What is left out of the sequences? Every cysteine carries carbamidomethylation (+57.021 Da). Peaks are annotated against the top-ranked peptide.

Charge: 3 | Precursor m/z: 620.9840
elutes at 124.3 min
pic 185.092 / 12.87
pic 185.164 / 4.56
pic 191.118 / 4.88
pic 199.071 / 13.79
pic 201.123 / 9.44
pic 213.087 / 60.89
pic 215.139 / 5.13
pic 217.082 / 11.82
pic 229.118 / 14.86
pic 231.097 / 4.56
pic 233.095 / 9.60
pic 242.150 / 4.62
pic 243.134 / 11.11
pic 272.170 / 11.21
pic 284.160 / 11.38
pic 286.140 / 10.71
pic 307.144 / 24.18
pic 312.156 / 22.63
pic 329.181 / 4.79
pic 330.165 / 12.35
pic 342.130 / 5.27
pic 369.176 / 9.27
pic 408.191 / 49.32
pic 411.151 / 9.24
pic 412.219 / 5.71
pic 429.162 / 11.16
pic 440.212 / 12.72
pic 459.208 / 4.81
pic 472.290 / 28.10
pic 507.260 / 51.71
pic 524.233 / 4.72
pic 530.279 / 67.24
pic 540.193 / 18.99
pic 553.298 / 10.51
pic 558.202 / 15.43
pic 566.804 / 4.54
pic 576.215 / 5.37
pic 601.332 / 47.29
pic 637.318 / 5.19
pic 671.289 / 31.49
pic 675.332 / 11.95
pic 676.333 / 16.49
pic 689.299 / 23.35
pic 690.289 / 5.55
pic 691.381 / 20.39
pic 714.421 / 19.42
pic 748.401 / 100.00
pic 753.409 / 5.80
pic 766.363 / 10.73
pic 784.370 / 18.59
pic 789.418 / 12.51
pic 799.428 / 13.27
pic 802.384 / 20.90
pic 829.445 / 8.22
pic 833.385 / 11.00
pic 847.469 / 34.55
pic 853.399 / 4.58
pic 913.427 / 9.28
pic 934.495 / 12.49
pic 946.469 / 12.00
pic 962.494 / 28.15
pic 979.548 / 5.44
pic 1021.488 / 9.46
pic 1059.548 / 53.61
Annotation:
- y2+ +CK, 307.144
- y3+ +T, 408.191
- y4+ +V, 507.260
- y6+ +AI, 691.381
- y7+ +G, 748.401
- y8+ +V, 847.469
- y9+ +D, 962.494
- y10+ +P, 1059.548
- y10++, 530.279
- b2+ +ET, 231.097
- b5+ +ESQ(deam), 576.215
- b6+ +L, 689.299
- b7+ +L, 802.384
- b2-H2O+, 213.087
- b3-H2O+, 342.130
- b4-H2O+, 429.162
- b5-H2O+, 558.202
- b6-H2O+, 671.289
- b7-H2O+, 784.370
- int. ES-H2O, 199.071
- int. VT, 201.123
- int. Q(deam)L-CO, 215.139
- int. ES, 217.082
- int. GAI, 242.150
- int. Q(deam)L, 243.134
- int. PDV, 312.156
- int. SQ(deam)L, 330.165
- int. PDVG, 369.176
- int. PDVGA, 440.212
- int. ESQ(deam)L, 459.208
- int. PDVGAI, 553.298
Sequence: ETESQ(deam)LLPDVGAIVTCK (prob. 99%)
Formula: C79H133N19O30S | Error: +6.2 ppm
Looks chimeric with: LDGLVETPTGYIESLPR, 3+, precursor 620.66. Ions: b2+ 229.118, y2+ 272.170, b3+ 286.140, y4+ 472.290, y5+ 601.332, y8+ 934.495

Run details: The sample comes from Homo sapiens. Experimental condition: run type: fraction series; material: cell lysate tryptic digest; method: 2D SCX-RP UHPLC-MS/MS, long gradients; fraction: SCX 10 mM salt step. enzyme=trypsin. MS2 fragmentation method: HCD.